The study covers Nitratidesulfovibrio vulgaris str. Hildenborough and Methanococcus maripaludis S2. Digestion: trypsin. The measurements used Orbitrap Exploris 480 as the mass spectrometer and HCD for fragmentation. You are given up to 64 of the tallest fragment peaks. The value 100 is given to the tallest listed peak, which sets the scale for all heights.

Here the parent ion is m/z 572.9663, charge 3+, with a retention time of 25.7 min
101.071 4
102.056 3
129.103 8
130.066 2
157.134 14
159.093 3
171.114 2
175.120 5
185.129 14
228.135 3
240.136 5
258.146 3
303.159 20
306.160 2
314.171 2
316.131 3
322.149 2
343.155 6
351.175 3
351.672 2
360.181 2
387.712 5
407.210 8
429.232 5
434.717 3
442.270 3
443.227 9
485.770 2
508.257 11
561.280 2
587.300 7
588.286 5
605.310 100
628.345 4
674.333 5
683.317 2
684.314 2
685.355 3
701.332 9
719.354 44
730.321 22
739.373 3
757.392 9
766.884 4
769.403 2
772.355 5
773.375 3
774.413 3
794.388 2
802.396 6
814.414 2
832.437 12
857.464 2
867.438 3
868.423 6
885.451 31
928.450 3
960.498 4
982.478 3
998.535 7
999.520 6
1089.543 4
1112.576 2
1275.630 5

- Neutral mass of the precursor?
  Result 1715.877 Da; calc: (m/z − 1.00728) × 3.

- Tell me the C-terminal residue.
  R, arginine.

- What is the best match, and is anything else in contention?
  1. LAEKWEQINPTTMR - 0.99

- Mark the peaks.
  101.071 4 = immonium Q
102.056 3 = immonium E
129.103 8 = unassigned
130.066 2 = unassigned
157.134 14 = a2
159.093 3 = immonium W
171.114 2 = unassigned
175.120 5 = y1
185.129 14 = b2
228.135 3 = internal-IN
240.136 5 = internal-EK-H2O
258.146 3 = internal-EK
303.159 20 = y5 2+
306.160 2 = y2
314.171 2 = b3
316.131 3 = internal-WE
322.149 2 = unassigned
343.155 6 = unassigned
351.175 3 = y6-H2O 2+
351.672 2 = unassigned
360.181 2 = y6 2+
387.712 5 = unassigned
407.210 8 = y3
429.232 5 = unassigned
434.717 3 = b7-NH3 2+
442.270 3 = b4
443.227 9 = b7 2+
485.770 2 = unassigned
508.257 11 = y4
561.280 2 = unassigned
587.300 7 = y5-H2O
588.286 5 = y5-NH3
605.310 100 = y5
628.345 4 = b5
674.333 5 = unassigned
683.317 2 = unassigned
684.314 2 = unassigned
685.355 3 = unassigned
701.332 9 = unassigned
719.354 44 = y6
730.321 22 = unassigned
739.373 3 = b6-H2O
757.392 9 = b6
766.884 4 = y12 2+
769.403 2 = unassigned
772.355 5 = unassigned
773.375 3 = unassigned
774.413 3 = unassigned
794.388 2 = unassigned
802.396 6 = y13 2+
814.414 2 = unassigned
832.437 12 = y7
857.464 2 = unassigned
867.438 3 = b7-H2O
868.423 6 = b7-NH3
885.451 31 = b7
928.450 3 = unassigned
960.498 4 = y8
982.478 3 = unassigned
998.535 7 = b8
999.520 6 = unassigned
1089.543 4 = y9
1112.576 2 = b9
1275.630 5 = y10

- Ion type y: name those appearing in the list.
  y1, y2, y3, y4, y5, y6, y7, y8, y9, y10, y12 and y13.

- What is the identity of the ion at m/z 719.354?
  The ion at m/z 719.354 is y6, corresponding to the last 6 residues (NPTTMR), charge 1+.